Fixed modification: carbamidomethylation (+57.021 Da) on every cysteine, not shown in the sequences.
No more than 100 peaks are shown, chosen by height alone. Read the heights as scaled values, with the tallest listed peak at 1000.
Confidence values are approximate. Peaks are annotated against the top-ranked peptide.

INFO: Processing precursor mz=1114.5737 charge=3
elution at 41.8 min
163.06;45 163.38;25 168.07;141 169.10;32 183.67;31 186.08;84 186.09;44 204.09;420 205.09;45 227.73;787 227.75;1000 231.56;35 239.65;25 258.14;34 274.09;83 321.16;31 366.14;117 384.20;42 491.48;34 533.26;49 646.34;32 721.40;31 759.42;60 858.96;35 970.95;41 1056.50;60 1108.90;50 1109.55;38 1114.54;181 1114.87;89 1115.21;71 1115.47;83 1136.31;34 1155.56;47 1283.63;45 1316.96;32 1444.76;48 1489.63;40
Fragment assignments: 533.26 -> y4 | 646.34 -> y5 | 759.42 -> y6 | 384.20 -> b3 | 1056.50 -> b9 | 1155.56 -> b10 | 1283.63 -> b11 | 258.14 -> y2-H2O | 1108.90 -> precursor-NH3^3
Best match: VFHLQAACEVQVSALSSAGGTENLILLEQEK, weak, 60%

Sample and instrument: The protease used was trypsin. Frag. method: HCD.